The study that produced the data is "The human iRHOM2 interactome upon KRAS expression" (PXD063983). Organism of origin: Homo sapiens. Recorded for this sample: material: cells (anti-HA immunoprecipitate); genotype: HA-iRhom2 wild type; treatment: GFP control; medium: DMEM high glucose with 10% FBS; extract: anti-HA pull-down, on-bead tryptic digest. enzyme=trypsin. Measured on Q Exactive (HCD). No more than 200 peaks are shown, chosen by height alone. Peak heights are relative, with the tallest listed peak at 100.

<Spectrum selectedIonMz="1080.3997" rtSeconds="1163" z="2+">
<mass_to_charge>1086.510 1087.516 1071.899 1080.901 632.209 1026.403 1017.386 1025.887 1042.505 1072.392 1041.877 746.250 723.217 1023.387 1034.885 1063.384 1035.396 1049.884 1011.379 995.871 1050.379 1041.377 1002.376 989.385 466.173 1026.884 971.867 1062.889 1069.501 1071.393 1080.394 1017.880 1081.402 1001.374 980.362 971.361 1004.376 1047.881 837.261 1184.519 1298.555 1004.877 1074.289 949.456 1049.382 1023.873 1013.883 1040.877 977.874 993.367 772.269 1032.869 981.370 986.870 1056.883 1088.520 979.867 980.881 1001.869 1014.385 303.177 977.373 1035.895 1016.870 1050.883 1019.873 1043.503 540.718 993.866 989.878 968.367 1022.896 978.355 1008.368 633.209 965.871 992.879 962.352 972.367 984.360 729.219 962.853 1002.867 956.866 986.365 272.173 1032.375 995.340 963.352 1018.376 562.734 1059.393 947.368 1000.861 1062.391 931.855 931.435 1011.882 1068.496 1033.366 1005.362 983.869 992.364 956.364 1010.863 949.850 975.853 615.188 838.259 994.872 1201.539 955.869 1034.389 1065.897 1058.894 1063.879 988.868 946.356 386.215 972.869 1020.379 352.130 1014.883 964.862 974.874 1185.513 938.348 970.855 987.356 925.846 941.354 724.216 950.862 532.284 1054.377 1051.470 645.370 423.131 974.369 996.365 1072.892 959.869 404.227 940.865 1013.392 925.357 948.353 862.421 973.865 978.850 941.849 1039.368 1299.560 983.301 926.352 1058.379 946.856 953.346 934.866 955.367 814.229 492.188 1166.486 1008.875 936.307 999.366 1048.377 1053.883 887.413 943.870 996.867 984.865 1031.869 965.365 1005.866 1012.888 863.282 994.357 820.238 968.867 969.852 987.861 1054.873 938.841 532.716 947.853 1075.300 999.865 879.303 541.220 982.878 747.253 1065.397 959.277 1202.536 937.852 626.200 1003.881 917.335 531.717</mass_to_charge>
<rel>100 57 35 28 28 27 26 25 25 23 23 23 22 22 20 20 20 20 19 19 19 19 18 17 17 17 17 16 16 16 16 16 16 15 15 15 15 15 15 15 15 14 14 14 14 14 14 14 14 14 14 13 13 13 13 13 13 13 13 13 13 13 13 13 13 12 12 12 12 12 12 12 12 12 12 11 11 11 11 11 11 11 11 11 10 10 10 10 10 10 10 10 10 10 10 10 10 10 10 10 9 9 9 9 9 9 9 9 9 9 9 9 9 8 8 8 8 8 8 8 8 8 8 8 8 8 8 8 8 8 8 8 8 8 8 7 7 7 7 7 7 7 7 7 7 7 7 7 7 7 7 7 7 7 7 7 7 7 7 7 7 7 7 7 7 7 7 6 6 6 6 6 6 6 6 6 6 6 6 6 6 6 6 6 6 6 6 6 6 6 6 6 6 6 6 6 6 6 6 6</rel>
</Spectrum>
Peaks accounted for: y(2) +QR at 303.177; y(3) +T at 404.227; y(4) +Q at 532.284; y(5) +I at 645.370; y(7) +GC[Carbamidomethyl] at 862.421; y(8) +S at 949.456; y(9) +H at 1086.510; y(10) +D at 1201.539; b(8) at 959.277; b(9) +D at 1074.289; y(3)-H2O at 386.215; y(8)-H2O at 931.435; y(9)-H2O at 1068.496; y(10)-NH3 at 1184.519; y(11)-NH3 at 1298.555; parent-H2O++ at 1071.393; parent-NH3++ at 1071.899; parent-NH3++ 13C at 1072.392; parent-NH3++ 13C2 at 1072.892; b(9) 13C at 1075.300; y(9) 13C at 1087.516; y(9) 13C2 at 1088.520; y(10)-NH3 13C at 1185.513; y(10) 13C at 1202.536; y(11)-NH3 13C at 1299.560
Likeliest peptide: DSGC[Carbamidomethyl]C[Carbamidomethyl]VQNDHSGC[Carbamidomethyl]IQTQR + a potassium ion in place of a proton (+37.956 Da) (site open)
Probability: 0.90
Protein match: Inactive rhomboid protein 2 (RHBDF2, Q6PJF5)
Protein positions: 496-513
Species: Homo sapiens